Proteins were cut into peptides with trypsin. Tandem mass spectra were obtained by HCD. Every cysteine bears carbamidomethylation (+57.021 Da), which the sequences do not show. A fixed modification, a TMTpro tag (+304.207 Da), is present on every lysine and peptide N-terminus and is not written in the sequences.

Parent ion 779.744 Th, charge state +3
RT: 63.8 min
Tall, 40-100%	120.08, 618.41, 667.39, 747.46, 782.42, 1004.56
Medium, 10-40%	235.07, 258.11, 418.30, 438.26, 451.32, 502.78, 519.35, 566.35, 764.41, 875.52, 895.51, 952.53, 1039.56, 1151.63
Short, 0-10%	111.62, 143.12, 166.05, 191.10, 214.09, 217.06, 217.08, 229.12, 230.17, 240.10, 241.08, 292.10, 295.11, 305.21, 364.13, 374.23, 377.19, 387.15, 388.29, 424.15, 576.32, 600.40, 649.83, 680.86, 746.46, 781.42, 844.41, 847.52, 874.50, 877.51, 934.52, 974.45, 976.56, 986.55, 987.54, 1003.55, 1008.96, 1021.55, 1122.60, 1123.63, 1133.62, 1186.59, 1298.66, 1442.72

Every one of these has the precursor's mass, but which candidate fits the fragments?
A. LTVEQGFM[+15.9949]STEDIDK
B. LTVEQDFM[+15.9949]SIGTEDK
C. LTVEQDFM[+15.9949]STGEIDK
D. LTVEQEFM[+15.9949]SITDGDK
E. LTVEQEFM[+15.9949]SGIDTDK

E, LTVEQEFM[+15.9949]SGIDTDK. Matched b and y ion counts: 7 for A, 7 for B, 7 for C, 13 for D and 17 for E.

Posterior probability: 99%
Peak labels:
120.08,imm(F)
217.06,int. M[+15.9949]S-H2O
217.08,int. DT
229.12,int. VE
235.07,int. M[+15.9949]S
240.10,int. EQ-H2O
258.11,int. EQ
292.10,int. M[+15.9949]SG
295.11,int. FM[+15.9949]
305.21,tag ion
387.15,int. EQE
418.30,b1
424.15,int. EFM[+15.9949]
451.32,y1
519.35,b2
566.35,y2
600.40,b3-H2O
618.41,b3
667.39,y3
747.46,b4
764.41,y4-H2O
782.42,y4
847.52,a5
875.52,b5
895.51,y5
934.52,y6-H2O
952.53,y6
976.56,a6
986.55,b6-H2O
987.54,b6-NH3
1004.56,b6
1021.55,y7-H2O
1039.56,y7
1122.60,y8-CH4SO
1123.63,a7
1133.62,b7-H2O
1151.63,b7
1186.59,y8
1298.66,b8
1442.72,b10